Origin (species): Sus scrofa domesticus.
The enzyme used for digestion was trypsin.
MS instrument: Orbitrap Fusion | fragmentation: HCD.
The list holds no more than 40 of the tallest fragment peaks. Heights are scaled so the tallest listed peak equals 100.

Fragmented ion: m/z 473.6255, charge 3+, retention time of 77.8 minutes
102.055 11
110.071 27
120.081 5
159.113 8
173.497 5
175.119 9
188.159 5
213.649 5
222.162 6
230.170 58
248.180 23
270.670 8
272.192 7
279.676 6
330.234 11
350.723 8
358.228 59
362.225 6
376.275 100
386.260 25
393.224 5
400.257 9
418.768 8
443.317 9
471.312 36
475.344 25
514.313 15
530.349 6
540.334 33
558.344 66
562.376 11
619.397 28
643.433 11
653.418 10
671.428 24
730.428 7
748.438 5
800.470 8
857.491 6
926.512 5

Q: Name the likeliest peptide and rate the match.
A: (tmt)-QISLEGSVK(tmt)
Match probability: 0.99

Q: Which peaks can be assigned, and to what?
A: 102.055 -> immonium E, 230.170 -> whole tag, 330.234 -> a(1), 358.228 -> b(1), 376.275 -> y(1), 443.317 -> a(2), 471.312 -> b(2), 475.344 -> y(2), 530.349 -> a(3), 540.334 -> b(3)-H2O, 558.344 -> b(3), 562.376 -> y(3), 619.397 -> y(4), 643.433 -> a(4), 653.418 -> b(4)-H2O, 671.428 -> b(4), 730.428 -> y(5)-H2O, 748.438 -> y(5), 800.470 -> b(5), 857.491 -> b(6), 926.512 -> b(7)-H2O

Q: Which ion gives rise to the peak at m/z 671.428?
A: The signal at m/z 671.428 corresponds to b(4), namely the first 4 residues (QISL), charge 1+.